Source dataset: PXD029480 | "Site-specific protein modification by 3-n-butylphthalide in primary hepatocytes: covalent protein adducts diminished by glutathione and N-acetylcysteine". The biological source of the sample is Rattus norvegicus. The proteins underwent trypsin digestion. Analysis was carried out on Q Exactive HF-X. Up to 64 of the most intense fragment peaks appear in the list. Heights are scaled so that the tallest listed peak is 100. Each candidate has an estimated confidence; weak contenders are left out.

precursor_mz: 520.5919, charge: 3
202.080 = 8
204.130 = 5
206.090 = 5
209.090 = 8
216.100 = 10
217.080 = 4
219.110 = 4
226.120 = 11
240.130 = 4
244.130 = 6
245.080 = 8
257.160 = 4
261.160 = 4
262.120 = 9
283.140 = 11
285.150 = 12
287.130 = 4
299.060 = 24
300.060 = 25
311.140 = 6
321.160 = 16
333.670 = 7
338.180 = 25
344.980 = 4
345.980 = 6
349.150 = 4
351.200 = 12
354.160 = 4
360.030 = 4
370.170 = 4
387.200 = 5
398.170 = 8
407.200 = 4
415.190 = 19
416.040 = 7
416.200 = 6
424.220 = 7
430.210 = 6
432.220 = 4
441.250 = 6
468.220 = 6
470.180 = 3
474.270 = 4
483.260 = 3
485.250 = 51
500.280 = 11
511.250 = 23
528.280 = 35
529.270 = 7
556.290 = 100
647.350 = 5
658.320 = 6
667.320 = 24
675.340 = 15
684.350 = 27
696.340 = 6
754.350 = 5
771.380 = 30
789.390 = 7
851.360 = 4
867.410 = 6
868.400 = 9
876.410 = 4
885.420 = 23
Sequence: DKGNLFNSQAFYR [0.99]
Mods: none
Formula: C70H102N20O21
Monoisotopic mass: 1558.7528 Da
Mass error: +0.7 ppm
Cleavages seen: 9 of 12
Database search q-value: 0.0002
Species: Rattus norvegicus
Residues the ladder does not order: D1-K2, G3-N4, Y12-R13
Ions assigned: 556.290 is y4 | 485.250 is y3 | 528.280 is b5 | 771.380 is y6 | 684.350 is y5 | 338.180 is y2 | 667.320 is y5-17 | 885.420 is y7 | 511.250 is b5-17 | 415.190 is b4 | 321.160 is y2-17 | 675.340 is b6 | 226.120 is b2-18 | 500.280 is a5 | 283.140 is b3-18 | 216.100 is int. SQ | 868.400 is y7-17 | 262.120 is int. FN | 398.170 is b4-17 | 789.390 is b7 | 468.220 is y3-17 | 658.320 is b6-17 | 244.130 is b2 | 867.410 is y7-18 | 311.140 is int. FY | 754.350 is y6-17 | 647.350 is a6 | 387.200 is a4 | 349.150 is int. FNS | 261.160 is int. LF | 876.410 is b8